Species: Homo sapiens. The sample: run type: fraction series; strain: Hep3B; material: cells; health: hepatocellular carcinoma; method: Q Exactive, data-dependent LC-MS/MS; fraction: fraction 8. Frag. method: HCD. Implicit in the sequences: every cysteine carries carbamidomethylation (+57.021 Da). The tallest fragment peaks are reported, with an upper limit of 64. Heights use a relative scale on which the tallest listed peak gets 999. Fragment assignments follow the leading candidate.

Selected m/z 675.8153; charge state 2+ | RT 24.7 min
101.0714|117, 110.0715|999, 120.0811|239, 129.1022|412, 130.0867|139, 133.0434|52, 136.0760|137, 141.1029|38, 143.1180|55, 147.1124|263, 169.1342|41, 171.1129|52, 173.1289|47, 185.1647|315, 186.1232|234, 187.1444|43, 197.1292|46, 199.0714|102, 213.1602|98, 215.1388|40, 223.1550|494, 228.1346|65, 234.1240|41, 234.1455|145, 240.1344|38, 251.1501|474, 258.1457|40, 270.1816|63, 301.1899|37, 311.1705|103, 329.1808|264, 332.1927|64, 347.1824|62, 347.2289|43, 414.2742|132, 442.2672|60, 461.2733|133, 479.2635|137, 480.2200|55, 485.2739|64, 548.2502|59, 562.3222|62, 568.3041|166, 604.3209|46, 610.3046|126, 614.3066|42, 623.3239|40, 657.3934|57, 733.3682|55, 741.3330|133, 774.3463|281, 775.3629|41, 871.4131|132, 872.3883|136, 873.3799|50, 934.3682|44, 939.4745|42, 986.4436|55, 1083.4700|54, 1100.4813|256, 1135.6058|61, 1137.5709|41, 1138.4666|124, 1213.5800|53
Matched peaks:
y1 +K: 147.11
y3 +GQ: 332.19
y4 +F: 479.26
y5 +M: 610.30
y7 +NF: 871.41
y8 +N(deam): 986.44
y9 +N: 1100.48
y10 +L: 1213.58
b2 +HL: 251.15
b4 +NN(deam): 480.22
b6 +NF: 741.33
y1-18: 129.10
y1-17: 130.09
y2-17: 258.15
y9-17: 1083.47
b3-18: 347.18
a2: 223.16
int LN: 228.13
Imm-Q: 101.07
Imm-H: 110.07
Imm-F: 120.08
Candidate sequences:
1) HLNN(deam)NFMFGQK 98%
Elemental formula: C60H87N17O17S
Theoretical neutral mass: 1349.6187 Da
Cleavages seen: 8 of 10
From protein: Heterogeneous nuclear ribonucleoprotein L (HNRNPL, P14866)